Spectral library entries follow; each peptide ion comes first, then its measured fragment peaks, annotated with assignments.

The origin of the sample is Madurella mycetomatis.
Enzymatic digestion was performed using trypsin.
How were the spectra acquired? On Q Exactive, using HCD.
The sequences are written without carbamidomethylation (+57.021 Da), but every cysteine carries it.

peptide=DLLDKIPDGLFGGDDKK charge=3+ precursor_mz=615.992
141.102	42	?
147.113	36	y1
156.102	31	?
169.134	85	?
183.113	48	?
197.129	89	?
201.123	999	a2
204.135	63	?
209.092	25	?
213.087	36	internal-PD
215.139	26	?
226.119	85	?
229.118	678	b2
235.144	48	?
243.135	25	?
244.129	100	y4-H2O 2+
270.108	62	internal-PDG
275.208	87	y2
283.166	24	?
300.155	24	?
303.203	80	?
323.136	23	?
326.171	308	internal-IPD
328.186	118	?
339.203	41	?
342.205	44	b3
345.105	28	internal-GGDD
355.196	33	?
357.213	66	internal-LDK
360.192	28	?
371.230	74	?
380.158	21	?
383.192	35	internal-IPDG
390.233	31	y3
411.260	47	?
416.286	71	?
439.255	235	?
452.286	23	?
457.232	22	b4
470.298	70	internal-LLDK
489.234	90	?
492.167	43	?
510.330	25	?
527.320	25	?
538.323	88	?
545.330	84	?
562.284	38	y5
574.323	52	?
602.322	61	?
619.305	186	y6
626.316	43	?
644.401	32	?
673.390	22	?
698.406	59	b6
701.388	41	?
739.400	28	?
741.450	297	?
766.372	140	y7
874.356	28	?
904.515	169	?
936.474	45	y9
967.508	57	b9
1003.580	24	?
1148.557	124	y11
Confidence: confident